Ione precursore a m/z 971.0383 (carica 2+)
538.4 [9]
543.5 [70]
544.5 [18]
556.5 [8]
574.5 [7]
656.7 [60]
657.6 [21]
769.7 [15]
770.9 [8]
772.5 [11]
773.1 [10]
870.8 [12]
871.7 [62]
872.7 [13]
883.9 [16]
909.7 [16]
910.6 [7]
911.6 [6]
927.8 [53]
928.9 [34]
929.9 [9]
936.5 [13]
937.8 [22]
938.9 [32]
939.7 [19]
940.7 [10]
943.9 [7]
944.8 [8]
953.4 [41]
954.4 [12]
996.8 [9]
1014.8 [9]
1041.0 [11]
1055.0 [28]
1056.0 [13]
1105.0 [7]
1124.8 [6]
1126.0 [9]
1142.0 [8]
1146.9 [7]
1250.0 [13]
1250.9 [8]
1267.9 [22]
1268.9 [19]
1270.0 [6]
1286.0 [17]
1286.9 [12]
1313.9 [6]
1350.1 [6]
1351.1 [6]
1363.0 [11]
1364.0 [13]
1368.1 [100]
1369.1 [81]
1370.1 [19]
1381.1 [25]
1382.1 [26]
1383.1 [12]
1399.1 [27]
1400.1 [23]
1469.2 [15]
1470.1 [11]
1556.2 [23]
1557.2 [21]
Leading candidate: GNTISTPETLGTILPGITR (secure, 99%)
Modifications: none; Formula: C84H145N23O29; Calculated mass: 1940.0579 Da; Cleavages seen: 10 of 18; Observed mass: 1940.062 Da; Residues whose order the peaks leave open: G1-I4, P7-E8, P15-R19
Fragment ions:
543.5 → y5
544.5 → y5 M+1
556.5 → b6-H2O
574.5 → b6
656.7 → y6
657.6 → y6 M+1
769.7 → y7
770.9 → y7 M+1
870.8 → y8
927.8 → y9
928.9 → y9 M+1
996.8 → b10-H2O
1014.8 → b10
1041.0 → y10
1124.8 → y11-NH3
1142.0 → y11
1267.9 → b13-H2O
1286.0 → b13
1286.9 → b13 M+1
1350.1 → y13-H2O
1351.1 → y13-NH3
1368.1 → y13
1369.1 → y13 M+1
1381.1 → b14-H2O
1382.1 → b14-NH3
1383.1 → b14-NH3 M+1
1399.1 → b14
1400.1 → b14 M+1
1469.2 → y14
1470.1 → y14 M+1
1556.2 → y15
1557.2 → y15 M+1

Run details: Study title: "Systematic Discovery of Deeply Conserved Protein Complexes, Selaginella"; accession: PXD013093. Species: Selaginella moellendorffii. Conditions of this sample: run type: fraction series; material: green tissue; extract: native protein extract, size exclusion chromatography; fraction: SEC fraction 26. The enzyme used for digestion was trypsin. Analysis was carried out on Orbitrap Fusion Lumos. The fragment scans are low resolution (about ±0.5 m/z).